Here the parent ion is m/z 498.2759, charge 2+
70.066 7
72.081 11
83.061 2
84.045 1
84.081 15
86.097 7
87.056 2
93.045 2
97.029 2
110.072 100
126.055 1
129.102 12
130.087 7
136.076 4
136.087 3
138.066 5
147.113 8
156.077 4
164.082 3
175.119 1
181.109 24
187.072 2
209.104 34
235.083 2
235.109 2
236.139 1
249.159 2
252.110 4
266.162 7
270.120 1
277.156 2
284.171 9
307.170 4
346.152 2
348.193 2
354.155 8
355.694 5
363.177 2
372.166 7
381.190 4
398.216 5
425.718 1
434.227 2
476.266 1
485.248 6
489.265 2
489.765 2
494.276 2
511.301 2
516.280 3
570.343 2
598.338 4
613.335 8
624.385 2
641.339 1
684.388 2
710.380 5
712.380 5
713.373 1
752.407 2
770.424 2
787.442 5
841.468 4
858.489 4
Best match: HAYLLNHK, 98%
PTMs: none
Elemental formula: C46H70N14O11
Monoisotopic mass: 994.5348 Da
Share of listed intensity explained: 78%
Bonds covered: 7 of 7
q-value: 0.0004
Precursor neutral mass: 994.537 Da
Order taken from the database: none
Peak identities:
| m/z | ion |
|---|---|
| 84.081 | imm K-NH3 |
| 86.097 | imm L/I |
| 87.056 | imm N |
| 110.072 | imm H |
| 129.102 | y1-H2O |
| 130.087 | y1-NH3 |
| 136.076 | imm Y |
| 147.113 | y1 |
| 181.109 | a2 |
| 209.104 | b2 |
| 235.109 | internal AY |
| 249.159 | internal YL-CO |
| 252.110 | internal NH |
| 266.162 | y2-H2O |
| 277.156 | internal YL |
| 284.171 | y2 |
| 348.193 | internal AYL |
| 354.155 | b3-H2O |
| 372.166 | b3 |
| 381.190 | y3-NH3 |
| 398.216 | y3 |
| 485.248 | b4 |
| 489.265 | precursor-H2O++ |
| 489.765 | precursor-NH3++ |
| 494.276 | y4-NH3 |
| 511.301 | y4 |
| 570.343 | a5 |
| 598.338 | b5 |
| 624.385 | y5 |
| 684.388 | a6 |
| 712.380 | b6 |
| 770.424 | y6-NH3 |
| 787.442 | y6 |
| 841.468 | y7-NH3 |
| 858.489 | y7 |

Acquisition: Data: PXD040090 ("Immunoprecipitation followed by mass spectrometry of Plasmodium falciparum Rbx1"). The sample material stems from Plasmodium falciparum 3D7. Conditions of this sample: treatment: Myc-Trap immunoprecipitation; extract: anti-Myc immunoprecipitate eluate. Proteins were cut into peptides with trypsin. Acquired on Q Exactive HF with HCD.